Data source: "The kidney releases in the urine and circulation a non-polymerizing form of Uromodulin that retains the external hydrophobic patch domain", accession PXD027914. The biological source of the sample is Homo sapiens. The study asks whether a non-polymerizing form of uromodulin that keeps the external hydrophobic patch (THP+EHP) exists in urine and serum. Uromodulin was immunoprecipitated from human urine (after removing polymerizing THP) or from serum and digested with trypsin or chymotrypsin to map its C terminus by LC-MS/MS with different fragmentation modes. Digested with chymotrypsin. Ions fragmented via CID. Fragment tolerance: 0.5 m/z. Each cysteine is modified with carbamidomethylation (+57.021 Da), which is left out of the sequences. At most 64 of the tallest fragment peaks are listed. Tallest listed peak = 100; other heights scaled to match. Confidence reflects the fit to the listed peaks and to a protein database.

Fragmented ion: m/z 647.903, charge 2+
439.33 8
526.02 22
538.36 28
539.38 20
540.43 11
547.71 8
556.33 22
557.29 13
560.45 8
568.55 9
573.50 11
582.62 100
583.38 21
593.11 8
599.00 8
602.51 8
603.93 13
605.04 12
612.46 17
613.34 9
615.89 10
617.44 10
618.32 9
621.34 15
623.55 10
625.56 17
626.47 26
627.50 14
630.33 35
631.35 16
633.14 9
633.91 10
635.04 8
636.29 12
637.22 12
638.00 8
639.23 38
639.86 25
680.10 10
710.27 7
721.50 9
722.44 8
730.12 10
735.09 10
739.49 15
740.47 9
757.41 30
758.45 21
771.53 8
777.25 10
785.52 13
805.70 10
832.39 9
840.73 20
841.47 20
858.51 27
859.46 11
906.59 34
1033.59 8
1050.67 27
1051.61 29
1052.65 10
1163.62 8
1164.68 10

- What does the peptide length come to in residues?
  12 residues in total.

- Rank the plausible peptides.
  1) IIIVVSNPVDIL (prob. 0.99)

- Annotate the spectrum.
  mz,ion
556.33,y5
757.41,y7 +SN
439.33,b4
538.36,b5 +V
739.49,b7 +SN
1050.67,b10 +PVD
1051.61,y10-NH3
1164.68,y11-NH3
721.50,b7-H2O
1033.59,b10-NH3
639.23,parent-H2O²⁺
740.47,b7 iso1
1052.65,y10-NH3 iso1

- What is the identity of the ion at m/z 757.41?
  m/z 757.41 is assigned as y7, that is, the last 7 residues (SNPVDIL), charge 1+.

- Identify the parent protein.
  L-lactate dehydrogenase B chain (LDHB, P07195), residues 133 to 144.